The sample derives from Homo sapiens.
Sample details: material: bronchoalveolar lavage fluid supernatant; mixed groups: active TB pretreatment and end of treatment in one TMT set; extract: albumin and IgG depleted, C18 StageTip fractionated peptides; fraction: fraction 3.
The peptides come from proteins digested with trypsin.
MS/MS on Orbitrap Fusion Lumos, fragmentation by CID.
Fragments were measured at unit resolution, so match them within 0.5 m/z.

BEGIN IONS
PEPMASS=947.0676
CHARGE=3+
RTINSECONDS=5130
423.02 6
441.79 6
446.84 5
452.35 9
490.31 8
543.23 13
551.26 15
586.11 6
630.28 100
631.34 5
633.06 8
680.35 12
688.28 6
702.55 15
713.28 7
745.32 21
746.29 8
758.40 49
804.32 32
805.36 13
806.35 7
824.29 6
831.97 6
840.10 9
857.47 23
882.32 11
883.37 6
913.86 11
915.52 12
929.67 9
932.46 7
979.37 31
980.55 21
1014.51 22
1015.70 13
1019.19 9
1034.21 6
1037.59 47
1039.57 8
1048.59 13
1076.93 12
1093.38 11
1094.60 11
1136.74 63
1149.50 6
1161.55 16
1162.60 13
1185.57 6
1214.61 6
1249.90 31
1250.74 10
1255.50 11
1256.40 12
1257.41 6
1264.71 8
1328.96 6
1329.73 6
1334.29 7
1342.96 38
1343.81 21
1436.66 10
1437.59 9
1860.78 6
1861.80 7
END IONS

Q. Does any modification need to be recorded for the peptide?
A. Yes - a TMT 6/10/11-plex tag on the N-terminus, carbamidomethylation on C5, carbamidomethylation on C9 and carbamidomethylation on C18.

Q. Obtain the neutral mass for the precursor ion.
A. First m/z − 1.00728, then × 3: 2838.181 Da.

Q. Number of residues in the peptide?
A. Peptide length = 21 residues.

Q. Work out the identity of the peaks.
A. {"y5": 688.28, "y6": 745.32, "y7": 882.32, "y7++": 441.79, "y8": 979.37, "y8++": 490.31, "y9": 1093.38, "y10": 1256.40, "y11++": 702.55, "y13++": 840.10, "b3": 543.23, "b5": 804.32, "b7": 1014.51, "b8": 1161.55, "b10": 1436.66, "b13": 1860.78, "b16++": 1076.93, "b19++": 1249.90, "b20++": 1342.96, "y6 isotope": 746.29, "b5 isotope": 805.36, "y8 isotope": 980.55, "b7 isotope": 1015.70, "b8 isotope": 1162.60, "y10 isotope": 1257.41, "b10 isotope": 1437.59, "b13 isotope": 1861.80}

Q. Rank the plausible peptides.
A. [TMT6plex]-TPDTC[Carbamidomethyl]PLFC[Carbamidomethyl]DFYNPHGGC[Carbamidomethyl]EWH (confidence 99%)